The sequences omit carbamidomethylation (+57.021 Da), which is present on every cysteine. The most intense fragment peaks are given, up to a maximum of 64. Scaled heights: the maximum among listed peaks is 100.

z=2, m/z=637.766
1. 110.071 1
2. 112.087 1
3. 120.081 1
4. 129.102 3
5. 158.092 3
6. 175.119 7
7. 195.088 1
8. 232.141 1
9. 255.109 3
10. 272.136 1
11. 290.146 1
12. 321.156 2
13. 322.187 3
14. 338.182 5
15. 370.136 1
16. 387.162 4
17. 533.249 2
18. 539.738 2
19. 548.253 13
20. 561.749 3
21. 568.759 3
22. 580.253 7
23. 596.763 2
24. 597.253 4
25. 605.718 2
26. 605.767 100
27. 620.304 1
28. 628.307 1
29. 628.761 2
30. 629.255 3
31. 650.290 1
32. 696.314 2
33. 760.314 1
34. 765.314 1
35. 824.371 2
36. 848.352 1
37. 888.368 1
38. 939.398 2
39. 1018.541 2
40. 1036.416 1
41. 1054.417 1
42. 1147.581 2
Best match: DRDQYSMM[Oxidation]GR
Est. probability: 0.50
Other contenders: DRDQYSM[Oxidation]MGR (prob. 0.50)
Measured neutral mass: 1273.517 Da
Interpreted peaks (best match):
imm(R-17)	112.087
y1-17	158.092
y1	175.119
y2	232.141
b2-17	255.109
b2	272.136
b3-17	370.136
b3	387.162
y5-64	533.249
y9-64^2	548.253
y9^2	580.253
y5	597.253
prec-64^2	605.767
prec-18^2	628.761
prec-17^2	629.255
y6-64	696.314
y6	760.314
b6	765.314
y7-64	824.371
y7	888.368
y8-64	939.398
b9-64	1036.416

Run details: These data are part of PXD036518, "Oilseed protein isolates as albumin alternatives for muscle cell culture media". Experimental condition: organism: Brassica napus; material: rapeseed protein isolate; extract: alkaline extraction, acid precipitation, soluble at pH 7.2, ultrafiltration 3 kDa. The digesting enzyme was trypsin. Instrument = Orbitrap Exploris 480; fragmentation = HCD.